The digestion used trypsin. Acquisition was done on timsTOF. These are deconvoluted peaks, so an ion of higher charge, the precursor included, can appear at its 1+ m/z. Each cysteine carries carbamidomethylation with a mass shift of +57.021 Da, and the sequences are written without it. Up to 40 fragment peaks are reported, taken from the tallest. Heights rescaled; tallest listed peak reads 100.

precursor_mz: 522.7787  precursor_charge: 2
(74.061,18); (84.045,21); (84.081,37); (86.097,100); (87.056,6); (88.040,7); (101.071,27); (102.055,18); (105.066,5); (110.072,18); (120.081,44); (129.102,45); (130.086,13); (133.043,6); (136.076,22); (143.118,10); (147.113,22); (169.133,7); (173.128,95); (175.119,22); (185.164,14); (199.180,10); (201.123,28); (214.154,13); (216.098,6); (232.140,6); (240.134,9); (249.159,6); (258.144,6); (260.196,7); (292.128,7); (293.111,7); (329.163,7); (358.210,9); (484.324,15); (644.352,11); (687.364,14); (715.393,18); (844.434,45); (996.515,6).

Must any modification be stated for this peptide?
No, there is none to report.

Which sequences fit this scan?
* TVEACPVIR (99%)

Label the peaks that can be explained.
- y1 +R, 175.119
- y4 +PVI, 484.324
- y5 +C, 644.352
- y6 +A, 715.393
- y7 +E, 844.434
- b2 +TV, 201.123
- a1, 74.061
- a2, 173.128
- imm E-H2O, 84.045
- imm L/I, 86.097
- imm E, 102.055
- imm C(cam), 133.043

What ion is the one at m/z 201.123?
You are looking at b2 at m/z 201.123, which corresponds to the first 2 residues (TV), charge 1+.

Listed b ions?
b2.

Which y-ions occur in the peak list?
y1, y4, y5, y6 and y7.

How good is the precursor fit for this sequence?
Theoretical m/z 522.7790; mass error -0.5 ppm.